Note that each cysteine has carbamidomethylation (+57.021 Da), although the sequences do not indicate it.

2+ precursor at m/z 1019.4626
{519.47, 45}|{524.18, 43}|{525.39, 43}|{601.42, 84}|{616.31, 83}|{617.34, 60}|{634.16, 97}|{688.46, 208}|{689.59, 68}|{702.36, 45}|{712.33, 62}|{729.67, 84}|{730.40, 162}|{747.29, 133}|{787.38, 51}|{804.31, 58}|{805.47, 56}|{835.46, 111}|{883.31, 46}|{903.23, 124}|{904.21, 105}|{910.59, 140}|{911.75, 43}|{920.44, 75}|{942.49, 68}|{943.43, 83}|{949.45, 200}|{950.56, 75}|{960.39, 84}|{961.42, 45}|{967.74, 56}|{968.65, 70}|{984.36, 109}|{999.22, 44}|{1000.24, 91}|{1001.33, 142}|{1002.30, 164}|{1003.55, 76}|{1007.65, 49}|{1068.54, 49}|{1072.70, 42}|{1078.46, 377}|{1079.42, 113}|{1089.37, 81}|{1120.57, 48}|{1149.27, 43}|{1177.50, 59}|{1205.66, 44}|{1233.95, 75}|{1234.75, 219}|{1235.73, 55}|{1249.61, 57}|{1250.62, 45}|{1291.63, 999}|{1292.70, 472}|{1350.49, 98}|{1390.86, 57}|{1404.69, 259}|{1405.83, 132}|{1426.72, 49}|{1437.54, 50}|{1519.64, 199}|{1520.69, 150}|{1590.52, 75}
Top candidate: FANDADIGGVENFSGSFYK (prob. 99%)
Chemical formula: C92H128N22O31 | Calculated monoisotopic mass: 2036.9116 Da | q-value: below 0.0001 | Residues whose order the peaks leave open: F1-A2, N3-A5, G15-K19
What each peak is: 601.42 y5 | 616.31 b6-H2O | 634.16 b6 | 688.46 y6 | 689.59 y6 isotope | 730.40 b7-NH3 | 747.29 b7 | 787.38 b8-NH3 | 804.31 b8 | 835.46 y7 | 910.59 y17++ | 942.49 b10-H2O | 943.43 b10-NH3 | 949.45 y8 | 950.56 y8 isotope | 960.39 b10 | 961.42 b10 isotope | 1078.46 y9 | 1079.42 y9 isotope | 1089.37 b11 | 1177.50 y10 | 1234.75 y11 | 1235.73 y11 isotope | 1291.63 y12 | 1292.70 y12 isotope | 1350.49 b13 | 1404.69 y13 | 1405.83 y13 isotope | 1437.54 b14 | 1519.64 y14 | 1520.69 y14 isotope

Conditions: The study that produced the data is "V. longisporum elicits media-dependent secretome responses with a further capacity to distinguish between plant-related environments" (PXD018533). Species sampled: Verticillium longisporum. Protein cleavage by trypsin. Data were collected with CID fragmentation on LTQ Orbitrap Velos. Fragments were measured at unit resolution, so match them within 0.5 m/z.